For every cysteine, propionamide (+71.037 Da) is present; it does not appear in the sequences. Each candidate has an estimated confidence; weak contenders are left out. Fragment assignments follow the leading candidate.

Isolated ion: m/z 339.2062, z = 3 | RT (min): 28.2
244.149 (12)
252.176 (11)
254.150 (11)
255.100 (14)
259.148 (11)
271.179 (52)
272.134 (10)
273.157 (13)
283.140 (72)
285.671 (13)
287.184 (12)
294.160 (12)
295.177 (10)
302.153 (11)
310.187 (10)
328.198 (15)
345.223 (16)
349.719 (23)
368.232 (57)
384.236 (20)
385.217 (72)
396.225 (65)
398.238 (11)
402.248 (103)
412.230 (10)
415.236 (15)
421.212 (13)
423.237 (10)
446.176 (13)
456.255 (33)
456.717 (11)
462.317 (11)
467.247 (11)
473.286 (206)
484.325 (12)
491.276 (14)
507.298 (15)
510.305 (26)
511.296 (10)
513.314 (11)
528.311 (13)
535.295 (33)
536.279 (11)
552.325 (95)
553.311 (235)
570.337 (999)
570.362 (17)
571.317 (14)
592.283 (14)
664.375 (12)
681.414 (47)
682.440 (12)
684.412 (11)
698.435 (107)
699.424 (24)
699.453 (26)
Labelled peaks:
y6: 570.34
y6-NH3: 553.31
y5: 473.29
y7: 698.44
y4: 402.25
PAGG internal: 283.14
y4-NH3: 385.22
PAGGI internal: 396.23
y2-NH3: 271.18
y7-NH3: 681.41
y5-NH3: 456.26
y7^2+: 349.72
y4-H2O: 384.24
y3: 345.22
y3-NH3: 328.20
y6^2+: 285.67
Proposed peptide: IGFKPAGGIR (0.99)
Modified residues: none | Error: -0.7 ppm | Share of listed intensity explained: 76% | Source protein: Deoxyribose-phosphate aldolase (DERA, Q9Y315) | Location: 251-260 | Precursor neutral mass: 1014.597 Da | Order taken from the database: I1-F3, G8-R10

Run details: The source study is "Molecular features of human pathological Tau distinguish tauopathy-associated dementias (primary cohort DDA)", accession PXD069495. The sample is from Homo sapiens. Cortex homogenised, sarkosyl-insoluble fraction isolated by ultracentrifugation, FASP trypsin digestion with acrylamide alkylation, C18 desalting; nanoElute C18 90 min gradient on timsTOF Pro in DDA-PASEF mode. Conditions of this sample: material: cerebral cortex; clinical group: Alzheimer disease; extract: sarkosyl-insoluble fraction. The proteins underwent trypsin digestion. MS used: timsTOF Pro.